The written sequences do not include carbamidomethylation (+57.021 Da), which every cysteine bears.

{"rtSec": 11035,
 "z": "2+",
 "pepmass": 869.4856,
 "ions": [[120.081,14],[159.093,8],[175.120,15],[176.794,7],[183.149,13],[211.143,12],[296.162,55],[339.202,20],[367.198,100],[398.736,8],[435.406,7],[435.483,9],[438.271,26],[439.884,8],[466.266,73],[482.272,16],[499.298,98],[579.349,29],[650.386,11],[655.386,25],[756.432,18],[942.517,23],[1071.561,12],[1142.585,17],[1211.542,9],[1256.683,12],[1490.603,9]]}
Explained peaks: 175.12 (y1), 499.30 (y4), 655.39 (y6), 756.43 (y7), 942.52 (y8), 1071.56 (y9), 1142.59 (y10), 482.27 (y4-NH3), 296.16 (b3-NH3), 367.20 (b4-NH3), 466.27 (b5-NH3), 579.35 (b6-NH3), 650.39 (b7-NH3), 183.15 (int. PL-CO), 211.14 (int. PL), 159.09 (imm. W)
Best hit: QIAAVIAEWTGVPLNR
Match probability: 0.90
Alternative assignments: -
Elemental formula: C79H128N22O22 | Theoretical neutral mass: 1736.9574 Da | Error: -0.4 ppm | Intensity explained: 80% | Organism: Proteus mirabilis

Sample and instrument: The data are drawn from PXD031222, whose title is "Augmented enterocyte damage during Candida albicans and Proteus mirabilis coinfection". Species listed for the study: Candida albicans and Proteus mirabilis HI4320. Proteins were cut into peptides with trypsin. Measured on Q Exactive HF.